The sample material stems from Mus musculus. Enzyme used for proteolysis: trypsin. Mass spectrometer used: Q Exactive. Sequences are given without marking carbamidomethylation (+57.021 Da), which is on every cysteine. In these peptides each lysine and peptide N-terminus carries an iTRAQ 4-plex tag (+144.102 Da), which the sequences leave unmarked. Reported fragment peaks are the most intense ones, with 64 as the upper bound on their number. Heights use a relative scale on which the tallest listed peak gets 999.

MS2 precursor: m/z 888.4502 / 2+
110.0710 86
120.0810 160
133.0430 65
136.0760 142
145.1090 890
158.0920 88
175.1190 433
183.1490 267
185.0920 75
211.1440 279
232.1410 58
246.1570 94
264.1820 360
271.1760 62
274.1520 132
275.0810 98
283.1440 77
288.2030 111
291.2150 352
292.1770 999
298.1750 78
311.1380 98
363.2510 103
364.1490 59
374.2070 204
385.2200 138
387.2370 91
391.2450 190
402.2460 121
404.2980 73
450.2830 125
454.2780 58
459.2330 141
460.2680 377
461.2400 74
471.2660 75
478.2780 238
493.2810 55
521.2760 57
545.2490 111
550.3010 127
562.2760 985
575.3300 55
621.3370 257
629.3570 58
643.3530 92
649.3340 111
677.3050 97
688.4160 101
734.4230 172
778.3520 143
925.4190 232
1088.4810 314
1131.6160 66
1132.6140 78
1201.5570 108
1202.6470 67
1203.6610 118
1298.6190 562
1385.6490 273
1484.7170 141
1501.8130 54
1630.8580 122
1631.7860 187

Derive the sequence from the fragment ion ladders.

From precursor m/z 888.4502 and charge 2+, the neutral mass comes to 1774.886 Da.

y series read C-terminus first; origin at water plus a proton (19.018):
y1 175.1190: +156.1012 = R
y2 288.2030: +113.0840 = L/I
y3 402.2460: +114.0430 = N
y4 562.2760: +160.0300 = C(+57.02)
y5 677.3050: +115.0290 = D
y6 778.3520: +101.0470 = T
y7 925.4190: +147.0670 = F
y8 1088.4810: +163.0620 = Y
y9 1201.5570: +113.0760 = L/I
y10 1298.6190: +97.0620 = P
y11 1385.6490: +87.0300 = S
y12 1484.7170: +99.0680 = V
Taking the last y ion from MH+ leaves 291.18 = F with the terminal +144.10

The b series is read from the N-terminus and starts from a proton (1.007):
b1 292.1770: +291.1697 = F with the terminal +144.10
b2 391.2450: +99.0680 = V
b3 478.2780: +87.0330 = S
b4 575.3300: +97.0520 = P
b5 688.4160: +113.0860 = L/I

Peptide: FVSPIYFTDCNLR | calculated mass: 1774.883 Da. The steps do not tell L from I, so the letters chosen there are not shown by the ladders.

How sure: secure
Peak identities: b1 (292.1770); y4 (562.2760); tag ion (145.1090); y10 (1298.6190); y1 (175.1190); b3-18 (460.2680); a1 (264.1820); y8 (1088.4810); internal PI (211.1440); y11 (1385.6490); internal PI-28 (183.1490); b3 (478.2780); y7 (925.4190); internal PIY (374.2070); b2 (391.2450); F immonium (120.0810); y6 (778.3520); Y immonium (136.0760); y12 (1484.7170); y3-17 (385.2200); a3 (450.2830); y3 (402.2460); y2 (288.2030); y4-17 (545.2490); y9 (1201.5570); a2 (363.2510); b5 (688.4160); internal YF (311.1380); internal CN (275.0810); y5 (677.3050); y1-17 (158.0920); internal SPI (298.1750); internal YF-28 (283.1440); internal SP (185.0920); internal SPIY (461.2400); C(cam) immonium (133.0430); y2-17 (271.1760); internal FTD (364.1490); internal PIYF (521.2760); b4 (575.3300)